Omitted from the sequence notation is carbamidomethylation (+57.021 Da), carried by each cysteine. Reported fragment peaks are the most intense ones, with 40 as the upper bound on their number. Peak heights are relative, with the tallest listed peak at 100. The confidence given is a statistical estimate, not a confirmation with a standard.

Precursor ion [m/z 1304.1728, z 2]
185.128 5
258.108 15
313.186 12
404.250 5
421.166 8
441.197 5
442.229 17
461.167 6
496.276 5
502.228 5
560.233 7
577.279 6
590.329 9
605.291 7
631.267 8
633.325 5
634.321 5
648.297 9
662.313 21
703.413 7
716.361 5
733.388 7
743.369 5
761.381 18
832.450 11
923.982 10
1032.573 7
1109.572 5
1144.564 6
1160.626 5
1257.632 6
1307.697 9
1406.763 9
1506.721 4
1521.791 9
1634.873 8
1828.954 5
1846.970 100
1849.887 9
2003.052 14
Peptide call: AIQEYGVPDIDVFQTVELWEKK (prob. 0.99)
PTMs: none
Calculated mass: 2606.3268 Da
Mass error: +1.6 ppm
Share of listed intensity explained: 77%
Bonds covered: 16 of 21
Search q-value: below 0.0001
Protein: Calponin (100114168, A0A7M7LIR2)
Location: 83-104
Organism: Nasonia vitripennis
Peak labels:
185.13 → b2
258.11 → int QE
313.19 → b3
404.25 → y3
441.20 → int PDID
442.23 → b4
590.33 → y4
605.29 → b5
634.32 → a6
662.31 → b6
703.41 → y5
733.39 → a7
743.37 → b7-H2O
761.38 → b7
832.45 → y6
923.98 → y15 2+
1032.57 → y8
1160.63 → y9
1307.70 → y10
1406.76 → y11
1521.79 → y12
1634.87 → y13
1828.95 → y15-H2O
1846.97 → y15
2003.05 → y17

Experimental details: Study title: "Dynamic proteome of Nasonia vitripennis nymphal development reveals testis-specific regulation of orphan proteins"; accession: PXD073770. Sample origin: Nasonia vitripennis. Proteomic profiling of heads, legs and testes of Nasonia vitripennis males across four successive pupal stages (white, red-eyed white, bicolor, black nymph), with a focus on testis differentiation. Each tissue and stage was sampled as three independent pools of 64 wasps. Protease: trypsin. These spectra were measured on Q Exactive HF.